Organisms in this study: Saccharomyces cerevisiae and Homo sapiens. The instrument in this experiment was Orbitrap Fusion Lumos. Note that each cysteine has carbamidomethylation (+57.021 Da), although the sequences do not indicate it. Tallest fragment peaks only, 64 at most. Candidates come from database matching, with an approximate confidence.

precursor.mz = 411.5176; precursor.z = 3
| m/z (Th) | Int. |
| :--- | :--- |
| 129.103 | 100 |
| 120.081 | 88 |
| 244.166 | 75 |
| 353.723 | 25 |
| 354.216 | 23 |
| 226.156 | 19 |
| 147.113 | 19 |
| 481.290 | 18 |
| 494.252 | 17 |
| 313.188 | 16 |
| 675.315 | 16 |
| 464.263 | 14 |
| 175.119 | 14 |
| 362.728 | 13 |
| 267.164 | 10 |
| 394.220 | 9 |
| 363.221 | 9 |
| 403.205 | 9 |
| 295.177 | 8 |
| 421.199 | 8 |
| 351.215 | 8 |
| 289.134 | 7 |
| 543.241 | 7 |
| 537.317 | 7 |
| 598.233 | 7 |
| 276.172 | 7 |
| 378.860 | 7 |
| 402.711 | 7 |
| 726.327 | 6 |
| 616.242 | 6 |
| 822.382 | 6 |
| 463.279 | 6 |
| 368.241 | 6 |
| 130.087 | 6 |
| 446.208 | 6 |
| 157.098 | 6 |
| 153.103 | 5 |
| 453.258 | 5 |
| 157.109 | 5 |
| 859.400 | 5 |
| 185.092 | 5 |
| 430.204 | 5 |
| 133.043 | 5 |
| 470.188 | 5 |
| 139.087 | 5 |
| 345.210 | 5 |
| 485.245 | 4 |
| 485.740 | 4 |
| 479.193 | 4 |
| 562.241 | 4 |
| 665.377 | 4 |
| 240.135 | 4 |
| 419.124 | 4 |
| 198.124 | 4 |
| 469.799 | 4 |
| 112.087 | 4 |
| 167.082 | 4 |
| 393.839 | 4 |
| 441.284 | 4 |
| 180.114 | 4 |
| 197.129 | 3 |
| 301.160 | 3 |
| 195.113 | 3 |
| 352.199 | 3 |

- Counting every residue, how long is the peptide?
  A total of 9 residues.

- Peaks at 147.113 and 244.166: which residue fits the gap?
  The two peaks differ by 97.053; this matches proline (P), residue mass 97.053.

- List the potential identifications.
  FKEECKS[Phospho]PK
Confidence: confident, 99%
Not ruled out: n/a

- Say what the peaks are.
  120.081 → immonium F
129.103 → y1-18
130.087 → y1-17
133.043 → immonium C(cam)
147.113 → y1
157.098 → y3-98^2
226.156 → y2-18
244.166 → y2
276.172 → b2
301.160 → y5-98^2
313.188 → y3-98
378.860 → prec-98^3
419.124 → int(EEC)
430.204 → y7-98^2
441.284 → y4-98
446.208 → b7-98^2
470.188 → y7-18^2
479.193 → y7^2
494.252 → y8-98^2
543.241 → y8^2
822.382 → b6
859.400 → y7-98

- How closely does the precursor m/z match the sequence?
  The m/z calculates to 411.5176, so the error is +0.1 ppm.

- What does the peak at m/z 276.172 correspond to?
  The peak at m/z 276.172 is assigned to b2, which represents the first 2 residues (FK), charge 1+.

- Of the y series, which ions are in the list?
  y1, y2, y7 and y8.

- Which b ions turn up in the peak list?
  b2 and b6.